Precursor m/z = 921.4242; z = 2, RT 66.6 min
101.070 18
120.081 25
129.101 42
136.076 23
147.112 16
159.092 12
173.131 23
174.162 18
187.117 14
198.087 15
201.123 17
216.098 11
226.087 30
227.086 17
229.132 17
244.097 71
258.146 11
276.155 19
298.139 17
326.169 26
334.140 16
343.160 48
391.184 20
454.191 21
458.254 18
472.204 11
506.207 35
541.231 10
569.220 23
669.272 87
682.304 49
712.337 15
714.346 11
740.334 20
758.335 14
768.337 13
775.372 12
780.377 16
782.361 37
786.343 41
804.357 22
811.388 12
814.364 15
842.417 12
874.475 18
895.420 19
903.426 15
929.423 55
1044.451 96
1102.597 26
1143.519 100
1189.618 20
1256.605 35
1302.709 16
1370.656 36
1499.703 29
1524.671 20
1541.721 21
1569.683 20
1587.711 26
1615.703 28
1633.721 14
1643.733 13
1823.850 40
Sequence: QDVENLVDFIYDDEK
Confidence: very high, 99%
Theoretical neutral mass: 1840.8367 Da
Precursor mass error: -1.5 ppm
Explained intensity: 56%
Bond coverage: 13 of 14
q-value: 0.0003
Measured neutral mass: 1840.834 Da
Stretches of unproven order: Q1-D2
Annotated peaks: a1 (101.070); imm. F (120.081); y1-H2O (129.101); imm. Y (136.076); y1 (147.112); a2 (216.098); b2 (244.097); y2-H2O (258.146); y2 (276.155); b3 (343.160); y3 (391.184); b4-H2O (454.191); b4 (472.204); y4 (506.207); b5-NH3 (569.220); y5 (669.272); b6-NH3 (682.304); y6 (782.361); b8-H2O (895.420); y7 (929.423); y8 (1044.451); y9 (1143.519); y10 (1256.605); y11 (1370.656); y12 (1499.703)

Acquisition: The peptides result from digestion with trypsin.